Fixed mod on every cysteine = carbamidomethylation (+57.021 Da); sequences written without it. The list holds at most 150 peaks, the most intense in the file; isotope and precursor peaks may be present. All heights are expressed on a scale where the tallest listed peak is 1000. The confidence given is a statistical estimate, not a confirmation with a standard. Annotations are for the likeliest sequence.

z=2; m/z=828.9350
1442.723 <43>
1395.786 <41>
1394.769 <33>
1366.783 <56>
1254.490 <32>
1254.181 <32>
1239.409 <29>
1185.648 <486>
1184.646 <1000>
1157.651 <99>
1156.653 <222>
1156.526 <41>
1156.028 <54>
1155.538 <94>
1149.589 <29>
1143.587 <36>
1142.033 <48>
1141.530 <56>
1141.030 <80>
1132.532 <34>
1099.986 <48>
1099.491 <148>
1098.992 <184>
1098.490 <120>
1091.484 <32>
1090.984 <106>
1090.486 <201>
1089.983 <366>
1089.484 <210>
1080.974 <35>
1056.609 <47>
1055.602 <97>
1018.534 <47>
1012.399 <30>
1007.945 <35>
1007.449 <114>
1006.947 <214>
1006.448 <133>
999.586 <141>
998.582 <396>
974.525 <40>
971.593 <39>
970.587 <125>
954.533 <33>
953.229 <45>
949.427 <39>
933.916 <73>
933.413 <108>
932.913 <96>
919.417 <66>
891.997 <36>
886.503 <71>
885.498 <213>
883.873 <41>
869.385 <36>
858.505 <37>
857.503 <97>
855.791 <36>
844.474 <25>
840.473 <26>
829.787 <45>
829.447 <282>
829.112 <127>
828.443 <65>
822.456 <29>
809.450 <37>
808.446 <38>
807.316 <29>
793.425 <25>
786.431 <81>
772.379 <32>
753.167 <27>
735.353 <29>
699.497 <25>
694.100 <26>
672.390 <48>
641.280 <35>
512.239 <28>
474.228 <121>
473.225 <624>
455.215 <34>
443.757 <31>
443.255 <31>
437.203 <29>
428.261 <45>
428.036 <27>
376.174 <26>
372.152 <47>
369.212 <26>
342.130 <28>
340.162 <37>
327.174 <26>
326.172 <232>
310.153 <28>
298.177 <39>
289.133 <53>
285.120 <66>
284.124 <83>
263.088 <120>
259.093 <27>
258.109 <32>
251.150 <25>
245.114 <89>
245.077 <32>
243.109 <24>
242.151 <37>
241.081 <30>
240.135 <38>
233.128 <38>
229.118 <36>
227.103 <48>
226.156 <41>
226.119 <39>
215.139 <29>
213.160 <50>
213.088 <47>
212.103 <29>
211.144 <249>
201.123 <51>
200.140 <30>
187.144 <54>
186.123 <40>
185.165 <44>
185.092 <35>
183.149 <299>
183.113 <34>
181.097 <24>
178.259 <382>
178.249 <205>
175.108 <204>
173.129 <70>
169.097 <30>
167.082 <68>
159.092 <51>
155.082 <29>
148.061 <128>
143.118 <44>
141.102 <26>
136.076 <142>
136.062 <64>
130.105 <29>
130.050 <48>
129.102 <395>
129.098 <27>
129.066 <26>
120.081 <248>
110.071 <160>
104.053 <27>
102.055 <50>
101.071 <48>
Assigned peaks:
102.055 → Imm-E
104.053 → Imm-M
130.050 → y1-H2O+
148.061 → y1+
187.144 → a2+
215.139 → b2+
245.077 → y2-H2O+
263.088 → y2+
284.124 → int(GEP)
326.172 → int(PID)
327.174 → int(PID) 13C
376.174 → y3+
428.261 → b4+
443.255 → b8++
443.757 → b8++ 13C
455.215 → y4-H2O+
473.225 → y4+
474.228 → y4+ 13C
641.280 → y6-H2O+
672.390 → b6+
772.379 → y7+
786.431 → b7+
857.503 → a8+
858.505 → a8+ 13C
885.498 → b8+
886.503 → b8+ 13C
970.587 → a9+
971.593 → a9+ 13C
998.582 → b9+
999.586 → b9+ 13C
1055.602 → b10+
1056.609 → b10+ 13C
1156.653 → a11+
1157.651 → a11+ 13C
1184.646 → b11+
1185.648 → b11+ 13C
1442.723 → y13+
Candidate: TLGRIMNVIGEPIDE
Certainty: near certain
Close rivals: none
Modified residues: none
Error: +0.1 ppm
Intensity explained: 38%
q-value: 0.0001
Taxon: Homo sapiens
Stretches of unproven order: T1-L2, G3-R4, I5-M6

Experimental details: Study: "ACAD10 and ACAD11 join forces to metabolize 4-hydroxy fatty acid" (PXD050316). The sample was obtained from Homo sapiens. The sample: material: cell lysate affinity pull-down; extract: anti-HA pull-down. The proteins were cleaved with Glu-C. Run on Orbitrap Fusion Lumos, fragmented with HCD.